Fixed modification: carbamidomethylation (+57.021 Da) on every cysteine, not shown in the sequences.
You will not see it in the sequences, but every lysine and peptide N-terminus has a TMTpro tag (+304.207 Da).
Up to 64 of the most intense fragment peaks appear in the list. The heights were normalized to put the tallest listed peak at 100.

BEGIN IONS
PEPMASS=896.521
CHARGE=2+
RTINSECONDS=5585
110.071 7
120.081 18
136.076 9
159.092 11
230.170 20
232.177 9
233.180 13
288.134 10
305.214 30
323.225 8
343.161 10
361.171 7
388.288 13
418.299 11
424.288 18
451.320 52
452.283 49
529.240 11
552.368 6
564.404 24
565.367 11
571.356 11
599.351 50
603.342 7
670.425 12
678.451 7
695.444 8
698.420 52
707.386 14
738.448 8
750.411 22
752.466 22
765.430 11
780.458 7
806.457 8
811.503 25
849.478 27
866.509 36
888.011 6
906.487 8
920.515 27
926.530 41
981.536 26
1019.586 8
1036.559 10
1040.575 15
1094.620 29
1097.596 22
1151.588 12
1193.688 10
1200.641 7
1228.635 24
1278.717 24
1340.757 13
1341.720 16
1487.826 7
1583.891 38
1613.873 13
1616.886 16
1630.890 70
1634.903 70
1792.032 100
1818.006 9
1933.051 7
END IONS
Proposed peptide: FFVLDNGMLK (high)
Modified residues: only the fixed ones | Molecular formula: C72[13C]14H136N14[15N]4O20S | Intensity explained: 58% | Bonds covered: 9 of 9 | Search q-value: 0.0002 | Species: Rattus norvegicus | Precursor neutral mass: 1791.027 Da | Residues whose order the peaks leave open: none
Peak identities: 120.081 -> imm F, 305.214 -> whole tag, 343.161 -> int. LDN, 424.288 -> a(1), 451.320 -> y(1), 452.283 -> b(1), 564.404 -> y(2), 571.356 -> a(2), 599.351 -> b(2), 670.425 -> a(3), 695.444 -> y(3), 698.420 -> b(3), 752.466 -> y(4), 811.503 -> b(4), 849.478 -> y(5)-NH3, 866.509 -> y(5), 888.011 -> parent-NH3 2+, 926.530 -> b(5), 981.536 -> y(6), 1040.575 -> b(6), 1094.620 -> y(7), 1097.596 -> b(7), 1193.688 -> y(8), 1200.641 -> a(8), 1228.635 -> b(8), 1340.757 -> y(9), 1341.720 -> b(9), 1792.032 -> parent

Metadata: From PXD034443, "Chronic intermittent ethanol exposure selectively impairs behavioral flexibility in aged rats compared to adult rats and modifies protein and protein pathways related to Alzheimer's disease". The sample was taken from Rattus norvegicus. The sample: material: hippocampus; time: aged (70 weeks old at start); tmt mix: ethanol gavage and water gavage rats; fraction: 21. Enzyme used for proteolysis: trypsin. Spectra from Q Exactive HF.